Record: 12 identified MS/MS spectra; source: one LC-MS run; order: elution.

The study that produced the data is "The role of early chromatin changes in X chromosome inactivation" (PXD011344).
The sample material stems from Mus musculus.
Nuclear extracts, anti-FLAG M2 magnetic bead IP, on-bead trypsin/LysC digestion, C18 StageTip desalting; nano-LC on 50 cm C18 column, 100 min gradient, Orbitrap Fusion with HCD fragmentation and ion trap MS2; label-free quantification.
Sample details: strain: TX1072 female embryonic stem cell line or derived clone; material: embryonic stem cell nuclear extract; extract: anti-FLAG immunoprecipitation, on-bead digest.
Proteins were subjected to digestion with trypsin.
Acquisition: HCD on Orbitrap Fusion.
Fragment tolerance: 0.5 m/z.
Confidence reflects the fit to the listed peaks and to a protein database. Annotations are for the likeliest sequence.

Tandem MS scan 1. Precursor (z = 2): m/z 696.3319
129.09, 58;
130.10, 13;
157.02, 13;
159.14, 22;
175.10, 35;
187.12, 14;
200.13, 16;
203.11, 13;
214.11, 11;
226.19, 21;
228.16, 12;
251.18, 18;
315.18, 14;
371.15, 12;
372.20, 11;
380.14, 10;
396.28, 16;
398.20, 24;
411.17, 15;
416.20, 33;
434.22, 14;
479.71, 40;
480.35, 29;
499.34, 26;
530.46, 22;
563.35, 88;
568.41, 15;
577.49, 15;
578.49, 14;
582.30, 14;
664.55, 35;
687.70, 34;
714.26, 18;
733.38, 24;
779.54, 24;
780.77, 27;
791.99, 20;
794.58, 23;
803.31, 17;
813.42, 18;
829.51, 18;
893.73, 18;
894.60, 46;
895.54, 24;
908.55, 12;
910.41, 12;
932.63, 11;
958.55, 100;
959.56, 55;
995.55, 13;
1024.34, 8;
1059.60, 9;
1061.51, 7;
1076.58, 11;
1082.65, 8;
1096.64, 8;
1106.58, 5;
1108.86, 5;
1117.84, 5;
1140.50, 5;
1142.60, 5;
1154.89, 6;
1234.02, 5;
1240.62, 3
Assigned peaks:
y5: 563.35
y7 +GL: 733.38
y9 +PQ: 958.55
y9^2: 479.71
y10 +T: 1059.60
y10^2: 530.46
b5: 434.22
b9: 829.51
y11-H2O: 1142.60
b2-H2O: 157.02
b3-H2O: 214.11
b4-H2O: 315.18
b5-H2O: 416.20
b10-H2O: 908.55
b2 or y1: 175.10
parent-H2O^2: 687.70
y9 M+1: 959.56
ID: SSGTTPQGLPGSM[+15.9949]R (highly likely)
Backbone bonds with an ion: 4 of 13 | Neutral mass: 1390.649 Da

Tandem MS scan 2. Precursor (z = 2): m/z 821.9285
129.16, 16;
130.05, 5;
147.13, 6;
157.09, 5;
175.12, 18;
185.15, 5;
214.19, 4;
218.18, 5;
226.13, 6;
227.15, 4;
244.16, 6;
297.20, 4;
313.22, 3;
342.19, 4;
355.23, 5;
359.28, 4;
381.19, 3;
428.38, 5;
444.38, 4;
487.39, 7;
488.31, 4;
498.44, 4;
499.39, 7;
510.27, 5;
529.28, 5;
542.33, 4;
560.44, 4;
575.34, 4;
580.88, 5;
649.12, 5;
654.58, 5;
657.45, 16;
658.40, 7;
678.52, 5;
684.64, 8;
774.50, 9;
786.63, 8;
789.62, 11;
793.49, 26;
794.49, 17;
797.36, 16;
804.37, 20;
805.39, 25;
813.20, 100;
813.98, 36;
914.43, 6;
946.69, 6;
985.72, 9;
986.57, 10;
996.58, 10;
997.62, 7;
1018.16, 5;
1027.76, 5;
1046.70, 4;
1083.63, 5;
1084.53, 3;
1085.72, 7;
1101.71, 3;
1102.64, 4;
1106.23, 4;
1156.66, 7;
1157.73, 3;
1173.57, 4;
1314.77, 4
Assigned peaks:
y1 +R: 175.12
y3 +AL: 359.28
y4 +Q: 487.39
y8: 986.57
y9 +D: 1101.71
y11 +GR: 1314.77
b5: 542.33
b6 +D: 657.45
b8 +QE: 914.43
b10 +LE: 1156.66
y1-H2O: 157.09
y3-NH3: 342.19
y9-H2O: 1083.63
a2: 214.19
parent-H2O^2: 813.20
b6 M+1: 658.40
b10 M+1: 1157.73
ID: QLSGRDQELEQALR (almost certain)
Backbone bonds with an ion: 7 of 13 | Neutral mass: 1641.842 Da

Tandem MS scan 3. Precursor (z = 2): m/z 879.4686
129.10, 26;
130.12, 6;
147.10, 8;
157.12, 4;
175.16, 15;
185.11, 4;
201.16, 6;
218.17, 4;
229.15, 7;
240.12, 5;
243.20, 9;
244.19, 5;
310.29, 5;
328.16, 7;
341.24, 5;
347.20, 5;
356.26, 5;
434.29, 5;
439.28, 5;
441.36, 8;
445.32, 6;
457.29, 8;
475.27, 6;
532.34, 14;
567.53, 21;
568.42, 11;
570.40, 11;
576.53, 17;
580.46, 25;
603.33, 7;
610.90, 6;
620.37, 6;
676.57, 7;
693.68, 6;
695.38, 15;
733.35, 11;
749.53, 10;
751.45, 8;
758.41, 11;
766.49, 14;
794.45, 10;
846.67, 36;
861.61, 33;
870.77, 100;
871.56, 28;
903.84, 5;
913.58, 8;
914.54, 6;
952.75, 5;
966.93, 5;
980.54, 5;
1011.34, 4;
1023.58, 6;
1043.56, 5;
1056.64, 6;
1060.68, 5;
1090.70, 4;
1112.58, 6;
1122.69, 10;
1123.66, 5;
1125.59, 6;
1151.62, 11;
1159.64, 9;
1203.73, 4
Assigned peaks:
y1 +R: 175.16
y4 +GGR: 445.32
y8: 913.58
y8^2: 457.29
y9 +F: 1060.68
y10 +V: 1159.64
y10^2: 580.46
y13^2 +LKD: 758.41
b2 +EL: 243.20
b3 +L: 356.26
y1-H2O: 157.12
y9-NH3: 1043.56
y13-H2O^2: 749.53
a3: 328.16
parent-H2O^2: 870.77
ID: ELLKDVFPQNEGGRR (almost certain)
Backbone bonds with an ion: 7 of 14 | Neutral mass: 1756.923 Da

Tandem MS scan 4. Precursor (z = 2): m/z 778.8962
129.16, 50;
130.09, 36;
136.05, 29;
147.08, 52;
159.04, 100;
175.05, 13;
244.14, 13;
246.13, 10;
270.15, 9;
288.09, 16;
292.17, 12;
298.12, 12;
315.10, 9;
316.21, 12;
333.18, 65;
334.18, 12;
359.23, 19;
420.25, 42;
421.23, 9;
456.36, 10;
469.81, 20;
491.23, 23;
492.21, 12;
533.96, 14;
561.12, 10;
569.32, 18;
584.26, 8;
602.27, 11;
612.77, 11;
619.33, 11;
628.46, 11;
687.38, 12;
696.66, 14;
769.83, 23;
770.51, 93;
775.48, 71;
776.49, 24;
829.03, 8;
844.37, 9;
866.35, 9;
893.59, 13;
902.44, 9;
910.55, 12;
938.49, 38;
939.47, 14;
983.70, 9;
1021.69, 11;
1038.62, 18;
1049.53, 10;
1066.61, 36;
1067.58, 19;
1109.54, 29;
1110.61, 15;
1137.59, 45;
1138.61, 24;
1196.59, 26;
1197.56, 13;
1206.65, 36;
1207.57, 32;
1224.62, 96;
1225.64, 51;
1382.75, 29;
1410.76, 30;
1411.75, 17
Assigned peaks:
y1 +K: 147.08
y2 +W: 333.18
y3 +S: 420.25
y4 +A: 491.23
y5 +Q: 619.33
y7^2 +EY: 456.36
b2 +RL: 270.15
b7: 775.48
b8 +Y: 938.49
b8^2: 469.81
b9 +Q: 1066.61
b9^2: 533.96
b10 +A: 1137.59
b10^2: 569.32
b11 +S: 1224.62
b12 +W: 1410.76
y2-NH3: 316.21
y5-NH3: 602.27
b6-H2O: 628.46
b9-NH3: 1049.53
b11-H2O: 1206.65
a1: 129.16
a10: 1109.54
a11: 1196.59
a12 or y12-H2O: 1382.75
parent-H2O^2: 769.83
Imm-Y: 136.05
Imm-W: 159.04
y3 M+1: 421.23
b7 M+1: 776.49
b8 M+1: 939.47
b9 M+1: 1067.58
b10 M+1: 1138.61
b11-H2O M+1: 1207.57
b11 M+1: 1225.64
b12 M+1: 1411.75
ID: RLGTFAEYQASWK (almost certain)
Backbone bonds with an ion: 8 of 12 | Neutral mass: 1555.778 Da

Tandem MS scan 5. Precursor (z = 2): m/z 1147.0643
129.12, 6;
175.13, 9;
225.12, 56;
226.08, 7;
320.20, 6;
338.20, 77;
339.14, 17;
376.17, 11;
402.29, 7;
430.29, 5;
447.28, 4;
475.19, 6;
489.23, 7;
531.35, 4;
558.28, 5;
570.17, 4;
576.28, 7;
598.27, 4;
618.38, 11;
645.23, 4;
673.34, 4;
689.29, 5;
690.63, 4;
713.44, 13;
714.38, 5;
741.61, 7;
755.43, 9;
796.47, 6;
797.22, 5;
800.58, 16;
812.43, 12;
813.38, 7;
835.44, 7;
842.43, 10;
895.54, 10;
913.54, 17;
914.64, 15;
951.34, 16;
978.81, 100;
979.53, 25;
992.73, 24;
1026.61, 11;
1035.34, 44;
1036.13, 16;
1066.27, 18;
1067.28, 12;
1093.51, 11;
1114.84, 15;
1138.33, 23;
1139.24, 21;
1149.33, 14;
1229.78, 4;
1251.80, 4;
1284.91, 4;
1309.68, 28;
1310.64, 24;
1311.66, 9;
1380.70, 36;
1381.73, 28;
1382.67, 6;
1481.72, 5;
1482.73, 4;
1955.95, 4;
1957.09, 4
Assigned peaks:
y1 +R: 175.13
y3 +VQ: 402.29
y4 +E: 531.35
y5 +S: 618.38
y6 +H: 755.43
y7 +S: 842.43
y9 +AL: 1026.61
y12 +PEQ: 1380.70
y13 +T: 1481.72
y13^2: 741.61
y17: 1955.95
y17^2: 978.81
y18^2 +L: 1035.34
b2 +SH: 225.12
b3 +L: 338.20
b5 +PY: 598.27
b6 +D: 713.44
b7 +V: 812.43
b8 +T: 913.54
b3-H2O: 320.20
b8-H2O: 895.54
parent-H2O^2: 1138.33
b6 M+1: 714.38
b7 M+1: 813.38
y12 M+1: 1381.73
y13 M+1: 1482.73
y17 M+1: 1957.09
ID: SHLPYDVTPEQALSHSEVQR (almost certain)
Backbone bonds with an ion: 13 of 19 | Neutral mass: 2292.114 Da

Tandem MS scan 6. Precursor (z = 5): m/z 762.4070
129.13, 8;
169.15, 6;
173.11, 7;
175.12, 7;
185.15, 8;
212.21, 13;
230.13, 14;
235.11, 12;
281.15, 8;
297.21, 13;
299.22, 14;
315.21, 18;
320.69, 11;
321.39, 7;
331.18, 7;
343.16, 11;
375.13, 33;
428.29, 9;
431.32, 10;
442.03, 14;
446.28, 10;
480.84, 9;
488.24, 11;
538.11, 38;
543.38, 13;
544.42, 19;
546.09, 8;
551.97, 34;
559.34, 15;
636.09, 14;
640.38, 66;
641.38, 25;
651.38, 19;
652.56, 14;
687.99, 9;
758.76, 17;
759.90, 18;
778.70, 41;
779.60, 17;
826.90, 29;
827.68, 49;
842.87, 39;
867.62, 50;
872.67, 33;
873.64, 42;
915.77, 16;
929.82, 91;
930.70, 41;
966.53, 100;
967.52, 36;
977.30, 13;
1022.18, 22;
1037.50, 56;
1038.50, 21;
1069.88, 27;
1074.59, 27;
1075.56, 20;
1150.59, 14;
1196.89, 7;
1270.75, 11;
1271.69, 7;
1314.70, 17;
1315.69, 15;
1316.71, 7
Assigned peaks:
y1 +R: 175.12
y4 +SPS: 446.28
y5 +P: 543.38
y6 +P: 640.38
y6^2: 320.69
y10: 1074.59
y10^2: 538.11
y12 +PV: 1270.75
y12^2: 636.09
y15^2 +PST: 778.70
y16^2 +P: 826.90
y19^3 +PNS: 651.38
b2 +GD: 173.11
b3 +G: 230.13
b4 +L: 343.16
b5 +V: 442.03
b14: 1314.70
b19^2: 929.82
y4-H2O: 428.29
b3-H2O: 212.21
a4: 315.21
parent-H2O^5: 758.76
y6 M+1: 641.38
y10 M+1: 1075.56
y12 M+1: 1271.69
b14 M+1: 1315.69
ID: GDGLVAPRPGSVAHPPHVIPNSPPSTPVPHSLPPSPSR (highly likely)
Backbone bonds with an ion: 14 of 37 | Neutral mass: 3806.999 Da

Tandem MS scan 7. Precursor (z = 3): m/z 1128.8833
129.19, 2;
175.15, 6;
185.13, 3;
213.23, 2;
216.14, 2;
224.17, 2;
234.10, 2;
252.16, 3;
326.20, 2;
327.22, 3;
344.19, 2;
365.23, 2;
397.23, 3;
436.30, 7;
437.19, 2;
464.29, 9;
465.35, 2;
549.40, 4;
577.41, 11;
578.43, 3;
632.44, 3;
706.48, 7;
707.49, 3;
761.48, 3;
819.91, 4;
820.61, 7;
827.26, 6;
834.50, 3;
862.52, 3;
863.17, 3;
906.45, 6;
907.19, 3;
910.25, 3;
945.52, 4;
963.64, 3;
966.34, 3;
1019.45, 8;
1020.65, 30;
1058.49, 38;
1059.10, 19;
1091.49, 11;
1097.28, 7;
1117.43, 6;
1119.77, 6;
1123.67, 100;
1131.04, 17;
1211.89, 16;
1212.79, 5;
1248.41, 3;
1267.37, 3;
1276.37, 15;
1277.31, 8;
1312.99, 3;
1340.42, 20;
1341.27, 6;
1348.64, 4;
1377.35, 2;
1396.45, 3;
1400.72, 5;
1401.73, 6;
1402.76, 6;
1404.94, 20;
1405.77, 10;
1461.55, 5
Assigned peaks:
y1 +R: 175.15
y5: 632.44
y6 +E: 761.48
y8 +EE: 1019.45
y11 +AEE: 1348.64
y20^2: 1211.89
y21^2 +E: 1276.37
y22^2 +K: 1340.42
y23^2 +E: 1404.94
y25^3 +HL: 1020.65
y26^3 +N: 1058.49
y27^3 +V: 1091.49
b2 +IV: 213.23
b3 +N: 327.22
b4 +H: 464.29
b5 +L: 577.41
b6 +E: 706.48
b7 +K: 834.50
b8 +E: 963.64
b14^2: 862.52
b23^2: 1377.35
a2: 185.13
a4: 436.30
a5: 549.40
b4 M+1: 465.35
b5 M+1: 578.43
b6 M+1: 707.49
ID: IVNHLEKESQEFLRSPEAEEEEEQVMVR (almost certain)
Backbone bonds with an ion: 14 of 27 | Neutral mass: 3383.628 Da

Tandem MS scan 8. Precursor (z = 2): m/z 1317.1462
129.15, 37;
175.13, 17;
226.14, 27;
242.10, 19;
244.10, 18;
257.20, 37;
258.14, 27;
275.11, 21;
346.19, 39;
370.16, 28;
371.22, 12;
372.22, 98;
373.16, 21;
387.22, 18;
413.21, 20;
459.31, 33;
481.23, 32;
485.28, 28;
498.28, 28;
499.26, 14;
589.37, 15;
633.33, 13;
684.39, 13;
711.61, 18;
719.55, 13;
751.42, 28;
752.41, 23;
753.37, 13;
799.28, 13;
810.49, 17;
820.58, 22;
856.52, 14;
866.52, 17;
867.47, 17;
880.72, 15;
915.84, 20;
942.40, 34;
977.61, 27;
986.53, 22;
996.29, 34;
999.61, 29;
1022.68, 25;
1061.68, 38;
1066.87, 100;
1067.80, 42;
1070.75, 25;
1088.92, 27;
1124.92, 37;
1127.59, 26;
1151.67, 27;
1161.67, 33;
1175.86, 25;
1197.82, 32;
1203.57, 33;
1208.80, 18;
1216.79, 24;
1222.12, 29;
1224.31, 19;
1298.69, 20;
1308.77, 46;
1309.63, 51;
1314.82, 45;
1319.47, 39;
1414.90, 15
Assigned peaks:
y2 +QK: 275.11
y3 +A: 346.19
y4 +L: 459.31
y6 +YE: 751.42
y7 +D: 866.52
y10 +EGV: 1151.67
b2 +LK: 242.10
b3 +Q: 370.16
b4 +Q: 498.28
y1-H2O: 129.15
y2-H2O: 257.20
b4-NH3: 481.23
ID: LKQQPEMAEAGLGEEGVDYELAQK (highly likely)
Backbone bonds with an ion: 9 of 23 | Neutral mass: 2632.278 Da

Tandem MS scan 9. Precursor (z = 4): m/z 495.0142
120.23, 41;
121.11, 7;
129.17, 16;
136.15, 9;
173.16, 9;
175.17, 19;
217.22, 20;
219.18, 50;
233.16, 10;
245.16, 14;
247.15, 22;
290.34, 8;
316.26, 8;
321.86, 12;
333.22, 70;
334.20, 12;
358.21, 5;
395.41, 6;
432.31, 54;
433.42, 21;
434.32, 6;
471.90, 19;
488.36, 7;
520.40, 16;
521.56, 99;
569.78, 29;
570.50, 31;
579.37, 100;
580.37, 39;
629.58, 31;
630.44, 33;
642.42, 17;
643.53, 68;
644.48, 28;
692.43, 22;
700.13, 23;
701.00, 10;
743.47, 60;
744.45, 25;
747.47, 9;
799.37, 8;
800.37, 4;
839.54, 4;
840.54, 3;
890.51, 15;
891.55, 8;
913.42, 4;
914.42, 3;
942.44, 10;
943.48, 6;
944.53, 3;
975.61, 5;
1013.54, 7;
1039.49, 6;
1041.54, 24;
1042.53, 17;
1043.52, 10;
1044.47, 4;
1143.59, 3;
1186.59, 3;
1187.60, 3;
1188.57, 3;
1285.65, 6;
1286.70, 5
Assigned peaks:
y1 +R: 175.17
y3 +GT: 333.22
y4 +V: 432.31
y5 +F: 579.37
y5^2: 290.34
y6 +I: 692.43
y7 +F: 839.54
b8: 942.44
b8^2: 471.90
b9 +V: 1041.54
b9^2: 521.56
b10^2 +P: 569.78
b11 +F: 1285.65
b11^2: 643.53
b12^2 +I: 700.13
y3-NH3: 316.26
Imm-F: 120.23
y4 M+1: 433.42
y5 M+1: 580.37
b8 M+1: 943.48
b9 M+1: 1042.53
b11 M+1: 1286.70
ID: KNPREEGMVPFIFVGTR (almost certain)
Backbone bonds with an ion: 8 of 16 | Neutral mass: 1976.028 Da

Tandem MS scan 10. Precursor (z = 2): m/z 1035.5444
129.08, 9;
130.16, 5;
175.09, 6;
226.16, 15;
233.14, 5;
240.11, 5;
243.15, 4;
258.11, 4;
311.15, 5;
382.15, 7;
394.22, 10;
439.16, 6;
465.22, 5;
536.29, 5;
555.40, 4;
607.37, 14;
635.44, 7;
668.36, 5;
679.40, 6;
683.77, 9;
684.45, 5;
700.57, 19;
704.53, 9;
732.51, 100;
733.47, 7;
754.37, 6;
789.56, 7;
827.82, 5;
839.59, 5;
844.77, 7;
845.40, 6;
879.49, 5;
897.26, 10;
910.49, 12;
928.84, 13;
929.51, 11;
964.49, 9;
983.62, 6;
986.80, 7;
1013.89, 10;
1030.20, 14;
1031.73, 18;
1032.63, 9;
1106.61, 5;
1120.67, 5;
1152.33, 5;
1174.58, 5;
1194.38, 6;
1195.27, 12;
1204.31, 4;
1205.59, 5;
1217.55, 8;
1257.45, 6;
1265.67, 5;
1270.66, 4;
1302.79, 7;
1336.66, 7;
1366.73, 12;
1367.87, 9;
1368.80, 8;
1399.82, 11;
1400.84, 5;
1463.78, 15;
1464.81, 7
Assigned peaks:
y1 +R: 175.09
y7: 789.56
y14: 1366.73
y14^2: 683.77
y15 +P: 1463.78
y15^2: 732.51
y19^2: 928.84
y20^2 +A: 964.49
b4: 311.15
b5 +A: 382.15
b7 +PQ: 607.37
b8 +P: 704.53
b13-NH3: 1106.61
y14 M+1: 1367.87
y15 M+1: 1464.81
ID: AAAPAPQPPPGPAASPGSLLM[+15.9949]R (highly likely)
Backbone bonds with an ion: 8 of 21 | Neutral mass: 2069.074 Da

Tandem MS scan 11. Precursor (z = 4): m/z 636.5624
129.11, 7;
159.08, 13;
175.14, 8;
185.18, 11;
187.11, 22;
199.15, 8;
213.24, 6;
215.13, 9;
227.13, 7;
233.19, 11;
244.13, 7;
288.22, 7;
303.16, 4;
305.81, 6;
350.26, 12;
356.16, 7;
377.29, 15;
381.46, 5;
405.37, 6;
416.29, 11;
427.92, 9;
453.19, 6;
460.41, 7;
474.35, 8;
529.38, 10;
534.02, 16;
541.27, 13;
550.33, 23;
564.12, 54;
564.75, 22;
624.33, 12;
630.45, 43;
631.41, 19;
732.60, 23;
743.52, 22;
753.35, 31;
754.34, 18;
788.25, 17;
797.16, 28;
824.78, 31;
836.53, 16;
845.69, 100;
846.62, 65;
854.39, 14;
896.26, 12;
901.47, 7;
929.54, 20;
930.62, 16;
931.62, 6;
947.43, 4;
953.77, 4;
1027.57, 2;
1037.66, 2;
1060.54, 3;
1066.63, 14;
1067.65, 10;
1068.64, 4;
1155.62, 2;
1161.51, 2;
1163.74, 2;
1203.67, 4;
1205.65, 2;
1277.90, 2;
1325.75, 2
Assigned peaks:
y1 +R: 175.14
y2 +Q: 303.16
y3 +L: 416.29
y4 +L: 529.38
y5 +T: 630.45
y6 +I: 743.52
y7 +W: 929.54
y8 +H: 1066.63
y8^2: 534.02
y9 +H: 1203.67
y11^2 +EM: 732.60
y12^2 +E: 797.16
y13^2 +P: 845.69
y13^3: 564.12
y14^2 +T: 896.26
y15^2 +D: 953.77
b2 +VL: 213.24
b3 +H: 350.26
b4 +C: 453.19
b4^2: 227.13
b7 +NAD: 753.35
b7^2: 377.29
b8 +T: 854.39
b8^2: 427.92
b5-NH3: 550.33
a2: 185.18
y13-H2O^2 or b8-H2O: 836.53
Imm-W: 159.08
y5 M+1: 631.41
b7 M+1: 754.34
y8 M+1: 1067.65
ID: VLHCNADTPEEMHHWITLLQR (almost certain)
Backbone bonds with an ion: 17 of 20 | Neutral mass: 2542.220 Da

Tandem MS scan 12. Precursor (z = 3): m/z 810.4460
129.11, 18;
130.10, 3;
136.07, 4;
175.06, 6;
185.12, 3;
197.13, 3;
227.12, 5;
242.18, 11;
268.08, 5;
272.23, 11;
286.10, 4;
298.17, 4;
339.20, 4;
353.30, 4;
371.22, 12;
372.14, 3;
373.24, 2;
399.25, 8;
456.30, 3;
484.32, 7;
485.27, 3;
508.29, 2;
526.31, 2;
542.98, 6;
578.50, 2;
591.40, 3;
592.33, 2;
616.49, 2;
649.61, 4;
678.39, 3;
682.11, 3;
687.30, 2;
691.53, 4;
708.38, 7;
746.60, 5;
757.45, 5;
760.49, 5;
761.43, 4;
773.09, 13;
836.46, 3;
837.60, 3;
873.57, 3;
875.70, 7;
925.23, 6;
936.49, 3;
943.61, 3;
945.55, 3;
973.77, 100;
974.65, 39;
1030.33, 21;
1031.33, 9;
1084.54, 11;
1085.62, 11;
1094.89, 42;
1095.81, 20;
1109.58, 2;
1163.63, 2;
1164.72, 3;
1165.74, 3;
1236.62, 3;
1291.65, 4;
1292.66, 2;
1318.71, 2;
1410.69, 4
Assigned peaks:
y1 +R: 175.06
y4 +RFI: 591.40
y15^2: 875.70
y16^2 +V: 925.23
y17^2 +P: 973.77
y18^2 +L: 1030.33
y19^2 +E: 1094.89
y20^3 +K: 773.09
b2 +LK: 242.18
b3 +E: 371.22
b4 +L: 484.32
y8-H2O: 945.55
b3-H2O: 353.30
b11-NH3: 1236.62
b3 M+1: 372.14
b4 M+1: 485.27
ID: LKELPVEEALMVNLGSDRFIR (highly likely)
Backbone bonds with an ion: 8 of 20 | Neutral mass: 2428.316 Da